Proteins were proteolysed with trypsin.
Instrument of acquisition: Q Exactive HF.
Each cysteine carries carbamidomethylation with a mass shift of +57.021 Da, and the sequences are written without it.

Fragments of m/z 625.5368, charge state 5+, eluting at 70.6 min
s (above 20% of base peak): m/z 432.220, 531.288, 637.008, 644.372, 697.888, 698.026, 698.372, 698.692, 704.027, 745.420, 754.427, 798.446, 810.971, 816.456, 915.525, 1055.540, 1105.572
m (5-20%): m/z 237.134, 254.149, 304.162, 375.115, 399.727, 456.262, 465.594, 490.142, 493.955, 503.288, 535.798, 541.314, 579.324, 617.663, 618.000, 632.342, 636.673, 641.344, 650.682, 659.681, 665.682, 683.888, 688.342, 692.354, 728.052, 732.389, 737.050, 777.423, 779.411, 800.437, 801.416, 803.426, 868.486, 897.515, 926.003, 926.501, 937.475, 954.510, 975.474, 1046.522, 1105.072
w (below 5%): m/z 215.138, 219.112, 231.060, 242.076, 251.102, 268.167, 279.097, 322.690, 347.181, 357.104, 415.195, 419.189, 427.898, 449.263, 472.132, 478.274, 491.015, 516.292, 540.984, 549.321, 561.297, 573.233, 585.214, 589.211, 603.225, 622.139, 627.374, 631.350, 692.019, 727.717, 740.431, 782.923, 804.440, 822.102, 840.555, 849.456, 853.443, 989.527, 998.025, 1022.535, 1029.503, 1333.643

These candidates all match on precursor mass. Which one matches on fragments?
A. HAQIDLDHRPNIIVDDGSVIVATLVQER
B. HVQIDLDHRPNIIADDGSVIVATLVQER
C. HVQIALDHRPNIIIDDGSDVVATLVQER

The answer is C, HVQIALDHRPNIIIDDGSDVVATLVQER. The matched b and y ions number 10 for A, 12 for B and 32 for C.

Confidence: 0.99
Ion assignments:
215.138	internal-TL
231.060	internal-DD
237.134	b2
304.162	y2
322.690	y5^2+
347.181	b3-18
375.115	internal-DDGS
399.727	y7-18^2+
415.195	y3-17
427.898	b11^3+
432.220	y3
449.263	y8-18^2+
465.594	b12^3+
478.274	b4
503.288	b13^3+
531.288	y4
535.798	b9^2+
540.984	b14^3+
541.314	b14^3+ isotope
579.324	b15^3+
617.663	b16^3+
618.000	b16^3+ isotope
632.342	b11-18^2+
636.673	b17^3+
637.008	b17^3+ isotope
641.344	b11^2+
644.372	y5
665.682	b18^3+
697.888	b12^2+
704.027	b19^3+
737.050	b20^3+
745.420	y6
754.427	b13^2+
777.423	b7
798.446	y7-18
810.971	b14^2+
816.456	y7
868.486	b15^2+
897.515	y8-18
915.525	y8
926.003	b16^2+
954.510	b17^2+
998.025	b18^2+
1055.540	b19^2+
1105.072	b20^2+
1105.572	b20^2+ isotope